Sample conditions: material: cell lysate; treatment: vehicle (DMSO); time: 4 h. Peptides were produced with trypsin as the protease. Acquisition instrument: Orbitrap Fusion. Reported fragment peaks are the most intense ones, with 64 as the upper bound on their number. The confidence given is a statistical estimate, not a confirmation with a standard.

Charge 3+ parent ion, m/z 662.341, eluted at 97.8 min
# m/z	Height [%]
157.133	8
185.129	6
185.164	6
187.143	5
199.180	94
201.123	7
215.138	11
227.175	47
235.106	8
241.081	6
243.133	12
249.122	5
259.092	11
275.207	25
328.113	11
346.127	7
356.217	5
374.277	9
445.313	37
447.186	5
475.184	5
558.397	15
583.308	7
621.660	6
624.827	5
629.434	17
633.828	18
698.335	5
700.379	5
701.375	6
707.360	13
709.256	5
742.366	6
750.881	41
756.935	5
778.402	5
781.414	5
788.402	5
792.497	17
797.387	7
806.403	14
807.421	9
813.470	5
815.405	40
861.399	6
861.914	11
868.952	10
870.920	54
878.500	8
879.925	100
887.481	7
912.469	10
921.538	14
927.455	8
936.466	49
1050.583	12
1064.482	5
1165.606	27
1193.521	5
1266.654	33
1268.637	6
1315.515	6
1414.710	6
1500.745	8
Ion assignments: AI-28 internal = 157.133, AI internal = 185.129, a2 = 199.180, LE-28 internal = 215.138, b2 = 227.175, SF internal = 235.106, EE-18 internal = 241.081, LE internal = 243.133, FT internal = 249.122, EE internal = 259.092, y2 = 275.207, EES-18 internal = 328.113, EES internal = 346.127, b3 = 356.217, y3 = 374.277, y4 = 445.313, y5 = 558.397, y10^2 = 583.308, y11-18^2 = 624.827, y6 = 629.434, y11^2 = 633.828, y12^2 = 707.360, y13-17^2 = 742.366, y13^2 = 750.881, y7 = 792.497, y14-18^2 = 806.403, y14^2 = 815.405, y15-18^2 = 870.920, y15^2 = 879.925, y8 = 921.538, y16-18^2 = 927.455, y16^2 = 936.466, y9 = 1050.583, b9 = 1064.482, y10 = 1165.606, b10 = 1193.521, y11 = 1266.654, y13 = 1500.745
Match: ILEESFTDEEYAIAVKK (prob. 0.99)
Modified residues: none
Formula: C90H141N19O31
Calculated mass: 1984.0041 Da
Matched intensity: 83%
Bonds covered: 15 of 16
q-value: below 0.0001